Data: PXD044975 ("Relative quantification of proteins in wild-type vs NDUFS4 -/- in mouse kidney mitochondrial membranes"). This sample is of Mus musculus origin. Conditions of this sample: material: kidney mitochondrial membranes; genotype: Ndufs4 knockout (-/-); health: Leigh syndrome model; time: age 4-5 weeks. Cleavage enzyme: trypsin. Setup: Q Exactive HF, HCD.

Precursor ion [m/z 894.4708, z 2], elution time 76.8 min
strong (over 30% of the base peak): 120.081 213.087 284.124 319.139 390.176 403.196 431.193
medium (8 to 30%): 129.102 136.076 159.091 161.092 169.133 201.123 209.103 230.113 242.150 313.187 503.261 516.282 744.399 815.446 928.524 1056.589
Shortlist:
1) TSPDAFIQLALQLAHY 90%
Modified residues: none
Molecular formula: C83H126N20O24
Theoretical neutral mass: 1786.9254 Da
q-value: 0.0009
Protein match: Carnitine O-palmitoyltransferase 1, liver isoform (Cpt1a, P97742)
Residues: 564-579
Organism: Mus musculus
Residues the ladder does not order: T1-I7, L11-Q12, H15-Y16
Peak assignments: 213.087 int PD, 319.139 y2, 284.124 int PDA, 431.193 int PDAF, 120.081 F immonium, 390.176 y3, 503.261 y4, 136.076 Y immonium, 928.524 y8, 744.399 y6, 815.446 y7, 242.150 int IQ, 161.092 a2, 1056.589 y9, 209.103 int AH, 313.187 int QLA